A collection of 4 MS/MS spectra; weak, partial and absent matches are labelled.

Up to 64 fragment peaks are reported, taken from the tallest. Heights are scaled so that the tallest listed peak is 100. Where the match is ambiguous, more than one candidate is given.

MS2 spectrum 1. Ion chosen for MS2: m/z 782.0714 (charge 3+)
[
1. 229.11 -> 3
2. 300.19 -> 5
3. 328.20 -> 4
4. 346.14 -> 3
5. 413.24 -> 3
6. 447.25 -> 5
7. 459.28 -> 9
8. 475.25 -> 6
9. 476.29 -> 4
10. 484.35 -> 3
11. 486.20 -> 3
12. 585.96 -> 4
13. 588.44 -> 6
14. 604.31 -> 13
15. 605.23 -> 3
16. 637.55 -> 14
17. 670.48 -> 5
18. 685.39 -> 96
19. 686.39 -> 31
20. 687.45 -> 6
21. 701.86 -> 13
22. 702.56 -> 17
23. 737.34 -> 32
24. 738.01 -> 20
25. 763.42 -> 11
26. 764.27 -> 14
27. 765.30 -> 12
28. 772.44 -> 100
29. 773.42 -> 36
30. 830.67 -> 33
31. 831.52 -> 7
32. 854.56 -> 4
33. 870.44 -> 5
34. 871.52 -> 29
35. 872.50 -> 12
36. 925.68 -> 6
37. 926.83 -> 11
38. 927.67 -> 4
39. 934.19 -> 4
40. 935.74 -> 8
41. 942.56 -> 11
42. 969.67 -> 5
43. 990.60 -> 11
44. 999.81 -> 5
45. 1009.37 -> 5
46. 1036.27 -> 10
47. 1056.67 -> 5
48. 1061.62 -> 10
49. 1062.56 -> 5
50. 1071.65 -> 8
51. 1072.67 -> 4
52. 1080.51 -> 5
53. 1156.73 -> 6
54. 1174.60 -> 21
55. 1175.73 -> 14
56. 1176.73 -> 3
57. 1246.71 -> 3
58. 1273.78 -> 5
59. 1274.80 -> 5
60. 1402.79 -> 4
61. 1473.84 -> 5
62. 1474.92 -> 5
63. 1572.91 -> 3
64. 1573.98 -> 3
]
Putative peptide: VDLFEN[+0.9840]GTIAIVEAVSPELGNR - 75%
Explained peaks:
[
1. 229.11 -> 3 (unknown)
2. 300.19 -> 5 (a(3))
3. 328.20 -> 4 (unknown)
4. 346.14 -> 3 (y(3))
5. 413.24 -> 3 (unknown)
6. 447.25 -> 5 (unknown)
7. 459.28 -> 9 (y(4))
8. 475.25 -> 6 (b(4))
9. 476.29 -> 4 (unknown)
10. 484.35 -> 3 (unknown)
11. 486.20 -> 3 (unknown)
12. 585.96 -> 4 (y(11)(2+))
13. 588.44 -> 6 (y(5))
14. 604.31 -> 13 (b(5))
15. 605.23 -> 3 (b(5) isotope)
16. 637.55 -> 14 (b(12)(2+))
17. 670.48 -> 5 (unknown)
18. 685.39 -> 96 (y(6))
19. 686.39 -> 31 (y(6) isotope)
20. 687.45 -> 6 (unknown)
21. 701.86 -> 13 (b(13)(2+))
22. 702.56 -> 17 (unknown)
23. 737.34 -> 32 (b(14)(2+))
24. 738.01 -> 20 (unknown)
25. 763.42 -> 11 (unknown)
26. 764.27 -> 14 (unknown)
27. 765.30 -> 12 (unknown)
28. 772.44 -> 100 (y(7))
29. 773.42 -> 36 (y(7) isotope)
30. 830.67 -> 33 (b(16)(2+))
31. 831.52 -> 7 (unknown)
32. 854.56 -> 4 (y(8)-NH3)
33. 870.44 -> 5 (unknown)
34. 871.52 -> 29 (y(8))
35. 872.50 -> 12 (y(8) isotope)
36. 925.68 -> 6 (unknown)
37. 926.83 -> 11 (y(18)-H2O(2+) or y(18)-NH3(2+))
38. 927.67 -> 4 (unknown)
39. 934.19 -> 4 (unknown)
40. 935.74 -> 8 (y(18)(2+))
41. 942.56 -> 11 (y(9))
42. 969.67 -> 5 (unknown)
43. 990.60 -> 11 (b(9))
44. 999.81 -> 5 (unknown)
45. 1009.37 -> 5 (unknown)
46. 1036.27 -> 10 (unknown)
47. 1056.67 -> 5 (y(20)-H2O(2+))
48. 1061.62 -> 10 (b(10))
49. 1062.56 -> 5 (b(10) isotope)
50. 1071.65 -> 8 (y(10))
51. 1072.67 -> 4 (y(10) isotope)
52. 1080.51 -> 5 (unknown)
53. 1156.73 -> 6 (unknown)
54. 1174.60 -> 21 (b(11))
55. 1175.73 -> 14 (b(11) isotope)
56. 1176.73 -> 3 (unknown)
57. 1246.71 -> 3 (unknown)
58. 1273.78 -> 5 (b(12))
59. 1274.80 -> 5 (b(12) isotope)
60. 1402.79 -> 4 (b(13))
61. 1473.84 -> 5 (b(14))
62. 1474.92 -> 5 (b(14) isotope)
63. 1572.91 -> 3 (b(15))
64. 1573.98 -> 3 (b(15) isotope)
]

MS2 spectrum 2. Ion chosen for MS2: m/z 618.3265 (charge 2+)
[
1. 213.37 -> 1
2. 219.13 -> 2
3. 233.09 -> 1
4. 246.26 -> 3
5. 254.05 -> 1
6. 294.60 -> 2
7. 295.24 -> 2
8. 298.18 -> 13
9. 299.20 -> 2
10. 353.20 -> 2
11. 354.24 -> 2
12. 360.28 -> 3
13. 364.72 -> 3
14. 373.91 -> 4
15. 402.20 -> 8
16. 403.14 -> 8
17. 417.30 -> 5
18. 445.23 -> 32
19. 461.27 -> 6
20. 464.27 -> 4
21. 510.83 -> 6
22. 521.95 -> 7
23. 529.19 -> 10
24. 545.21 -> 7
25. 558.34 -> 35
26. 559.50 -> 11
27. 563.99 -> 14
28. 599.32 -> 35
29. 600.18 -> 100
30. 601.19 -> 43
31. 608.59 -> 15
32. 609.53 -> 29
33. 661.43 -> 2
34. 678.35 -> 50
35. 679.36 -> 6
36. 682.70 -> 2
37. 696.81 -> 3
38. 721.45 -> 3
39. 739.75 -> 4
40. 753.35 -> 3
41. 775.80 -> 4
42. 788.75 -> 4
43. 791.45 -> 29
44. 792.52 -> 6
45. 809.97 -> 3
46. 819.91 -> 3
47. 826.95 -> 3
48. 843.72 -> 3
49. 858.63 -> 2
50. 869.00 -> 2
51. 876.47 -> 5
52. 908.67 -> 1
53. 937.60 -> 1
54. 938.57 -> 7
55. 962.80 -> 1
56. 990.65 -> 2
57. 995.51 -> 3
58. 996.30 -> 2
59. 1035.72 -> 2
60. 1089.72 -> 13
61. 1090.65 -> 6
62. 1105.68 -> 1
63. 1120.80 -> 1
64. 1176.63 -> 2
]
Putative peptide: [+27.9949]-LVGFIGC[+57.0215]TNVK - 90%
Molecular formula: C55H90N14O16S
Calculated mass: 1234.6380 Da
Order taken from the database: L1-V2, G6-C7
Explained peaks:
[
1. 213.37 -> 1 (unknown)
2. 219.13 -> 2 (unknown)
3. 233.09 -> 1 (unknown)
4. 246.26 -> 3 (y(2))
5. 254.05 -> 1 (unknown)
6. 294.60 -> 2 (unknown)
7. 295.24 -> 2 (unknown)
8. 298.18 -> 13 (b(3))
9. 299.20 -> 2 (unknown)
10. 353.20 -> 2 (unknown)
11. 354.24 -> 2 (unknown)
12. 360.28 -> 3 (y(3))
13. 364.72 -> 3 (unknown)
14. 373.91 -> 4 (unknown)
15. 402.20 -> 8 (unknown)
16. 403.14 -> 8 (unknown)
17. 417.30 -> 5 (a(4))
18. 445.23 -> 32 (b(4))
19. 461.27 -> 6 (y(4))
20. 464.27 -> 4 (unknown)
21. 510.83 -> 6 (unknown)
22. 521.95 -> 7 (unknown)
23. 529.19 -> 10 (unknown)
24. 545.21 -> 7 (unknown)
25. 558.34 -> 35 (b(5))
26. 559.50 -> 11 (b(5) isotope)
27. 563.99 -> 14 (unknown)
28. 599.32 -> 35 (unknown)
29. 600.18 -> 100 (unknown)
30. 601.19 -> 43 (unknown)
31. 608.59 -> 15 (unknown)
32. 609.53 -> 29 (prec-H2O(2+))
33. 661.43 -> 2 (unknown)
34. 678.35 -> 50 (y(6))
35. 679.36 -> 6 (y(6) isotope)
36. 682.70 -> 2 (unknown)
37. 696.81 -> 3 (unknown)
38. 721.45 -> 3 (unknown)
39. 739.75 -> 4 (unknown)
40. 753.35 -> 3 (unknown)
41. 775.80 -> 4 (unknown)
42. 788.75 -> 4 (unknown)
43. 791.45 -> 29 (y(7))
44. 792.52 -> 6 (y(7) isotope)
45. 809.97 -> 3 (unknown)
46. 819.91 -> 3 (unknown)
47. 826.95 -> 3 (unknown)
48. 843.72 -> 3 (unknown)
49. 858.63 -> 2 (unknown)
50. 869.00 -> 2 (unknown)
51. 876.47 -> 5 (b(8))
52. 908.67 -> 1 (unknown)
53. 937.60 -> 1 (unknown)
54. 938.57 -> 7 (y(8))
55. 962.80 -> 1 (unknown)
56. 990.65 -> 2 (unknown)
57. 995.51 -> 3 (y(9))
58. 996.30 -> 2 (unknown)
59. 1035.72 -> 2 (unknown)
60. 1089.72 -> 13 (b(10))
61. 1090.65 -> 6 (b(10) isotope)
62. 1105.68 -> 1 (unknown)
63. 1120.80 -> 1 (unknown)
64. 1176.63 -> 2 (unknown)
]

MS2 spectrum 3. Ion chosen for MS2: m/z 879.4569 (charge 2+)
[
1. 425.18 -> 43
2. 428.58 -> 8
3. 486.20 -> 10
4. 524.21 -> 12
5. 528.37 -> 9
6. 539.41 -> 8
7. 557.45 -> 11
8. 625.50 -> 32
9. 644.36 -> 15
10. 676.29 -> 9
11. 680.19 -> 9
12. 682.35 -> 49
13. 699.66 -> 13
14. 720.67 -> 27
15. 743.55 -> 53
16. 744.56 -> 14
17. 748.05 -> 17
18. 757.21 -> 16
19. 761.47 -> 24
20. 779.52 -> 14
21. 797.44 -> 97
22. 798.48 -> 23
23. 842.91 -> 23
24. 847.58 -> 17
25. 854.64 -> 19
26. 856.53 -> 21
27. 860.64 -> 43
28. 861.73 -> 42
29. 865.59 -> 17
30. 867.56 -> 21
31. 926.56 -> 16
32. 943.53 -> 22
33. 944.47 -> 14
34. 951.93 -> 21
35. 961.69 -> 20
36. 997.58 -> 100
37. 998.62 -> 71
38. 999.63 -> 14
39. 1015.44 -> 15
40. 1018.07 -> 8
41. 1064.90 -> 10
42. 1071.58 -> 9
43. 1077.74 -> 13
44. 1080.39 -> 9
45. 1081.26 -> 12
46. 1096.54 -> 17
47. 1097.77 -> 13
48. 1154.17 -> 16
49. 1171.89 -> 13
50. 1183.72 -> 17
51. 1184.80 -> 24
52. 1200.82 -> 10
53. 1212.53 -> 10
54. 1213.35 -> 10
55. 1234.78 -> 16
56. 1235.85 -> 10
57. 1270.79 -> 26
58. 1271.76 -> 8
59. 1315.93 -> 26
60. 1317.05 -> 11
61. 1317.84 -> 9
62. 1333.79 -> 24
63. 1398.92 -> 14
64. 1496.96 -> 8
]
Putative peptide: VFLGASSVLSN[+0.9840]GTVYSR - 99%
Molecular formula: C78H124N20O26
Calculated mass: 1756.8996 Da
Order taken from the database: V1-L3, G4-A5, L9-S10, S16-R17
Explained peaks:
[
1. 425.18 -> 43 (y(3))
2. 428.58 -> 8 (unknown)
3. 486.20 -> 10 (unknown)
4. 524.21 -> 12 (y(4))
5. 528.37 -> 9 (unknown)
6. 539.41 -> 8 (unknown)
7. 557.45 -> 11 (b(6)-H2O)
8. 625.50 -> 32 (y(5))
9. 644.36 -> 15 (b(7)-H2O)
10. 676.29 -> 9 (unknown)
11. 680.19 -> 9 (unknown)
12. 682.35 -> 49 (y(6))
13. 699.66 -> 13 (unknown)
14. 720.67 -> 27 (unknown)
15. 743.55 -> 53 (b(8)-H2O)
16. 744.56 -> 14 (b(8)-H2O isotope)
17. 748.05 -> 17 (unknown)
18. 757.21 -> 16 (unknown)
19. 761.47 -> 24 (b(8))
20. 779.52 -> 14 (y(7)-H2O)
21. 797.44 -> 97 (y(7))
22. 798.48 -> 23 (y(7) isotope)
23. 842.91 -> 23 (unknown)
24. 847.58 -> 17 (unknown)
25. 854.64 -> 19 (unknown)
26. 856.53 -> 21 (b(9)-H2O)
27. 860.64 -> 43 (unknown)
28. 861.73 -> 42 (unknown)
29. 865.59 -> 17 (unknown)
30. 867.56 -> 21 (unknown)
31. 926.56 -> 16 (unknown)
32. 943.53 -> 22 (b(10)-H2O)
33. 944.47 -> 14 (b(10)-H2O isotope)
34. 951.93 -> 21 (unknown)
35. 961.69 -> 20 (b(10))
36. 997.58 -> 100 (y(9))
37. 998.62 -> 71 (y(9) isotope)
38. 999.63 -> 14 (unknown)
39. 1015.44 -> 15 (unknown)
40. 1018.07 -> 8 (unknown)
41. 1064.90 -> 10 (unknown)
42. 1071.58 -> 9 (unknown)
43. 1077.74 -> 13 (unknown)
44. 1080.39 -> 9 (unknown)
45. 1081.26 -> 12 (unknown)
46. 1096.54 -> 17 (y(10))
47. 1097.77 -> 13 (unknown)
48. 1154.17 -> 16 (unknown)
49. 1171.89 -> 13 (unknown)
50. 1183.72 -> 17 (y(11))
51. 1184.80 -> 24 (unknown)
52. 1200.82 -> 10 (unknown)
53. 1212.53 -> 10 (unknown)
54. 1213.35 -> 10 (unknown)
55. 1234.78 -> 16 (b(13))
56. 1235.85 -> 10 (b(13) isotope)
57. 1270.79 -> 26 (y(12))
58. 1271.76 -> 8 (y(12) isotope)
59. 1315.93 -> 26 (unknown)
60. 1317.05 -> 11 (unknown)
61. 1317.84 -> 9 (unknown)
62. 1333.79 -> 24 (b(14))
63. 1398.92 -> 14 (y(14))
64. 1496.96 -> 8 (b(15))
]

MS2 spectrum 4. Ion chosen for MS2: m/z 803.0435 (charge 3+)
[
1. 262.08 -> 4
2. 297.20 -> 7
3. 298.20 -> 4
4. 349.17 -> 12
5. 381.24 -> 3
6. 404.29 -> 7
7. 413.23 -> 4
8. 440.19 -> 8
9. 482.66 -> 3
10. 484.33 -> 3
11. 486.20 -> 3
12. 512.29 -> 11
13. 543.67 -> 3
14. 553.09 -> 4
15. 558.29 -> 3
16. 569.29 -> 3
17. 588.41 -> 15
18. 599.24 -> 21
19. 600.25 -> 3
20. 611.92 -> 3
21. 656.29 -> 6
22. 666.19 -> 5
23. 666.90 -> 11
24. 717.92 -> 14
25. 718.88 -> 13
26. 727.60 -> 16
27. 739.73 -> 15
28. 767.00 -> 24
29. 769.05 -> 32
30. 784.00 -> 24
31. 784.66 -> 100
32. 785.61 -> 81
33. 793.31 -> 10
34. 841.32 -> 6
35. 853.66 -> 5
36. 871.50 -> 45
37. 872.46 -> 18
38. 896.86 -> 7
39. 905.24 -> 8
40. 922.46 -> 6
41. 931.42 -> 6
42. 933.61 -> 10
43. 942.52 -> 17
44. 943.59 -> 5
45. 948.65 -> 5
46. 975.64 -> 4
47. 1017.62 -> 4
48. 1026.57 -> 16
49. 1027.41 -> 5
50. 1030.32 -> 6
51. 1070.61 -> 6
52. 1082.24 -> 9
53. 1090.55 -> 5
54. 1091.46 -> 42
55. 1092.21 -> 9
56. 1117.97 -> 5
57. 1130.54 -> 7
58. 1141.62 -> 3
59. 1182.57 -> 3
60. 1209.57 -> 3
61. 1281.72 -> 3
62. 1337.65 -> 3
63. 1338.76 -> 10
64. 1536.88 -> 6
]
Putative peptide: unidentified

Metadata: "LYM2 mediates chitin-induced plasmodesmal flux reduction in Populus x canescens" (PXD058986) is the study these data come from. Species sampled: Populus tremula x Populus alba. For digestion, trypsin was used. The mass spectrometer was LTQ Orbitrap Velos. The fragment scans are low resolution (about ±0.5 m/z).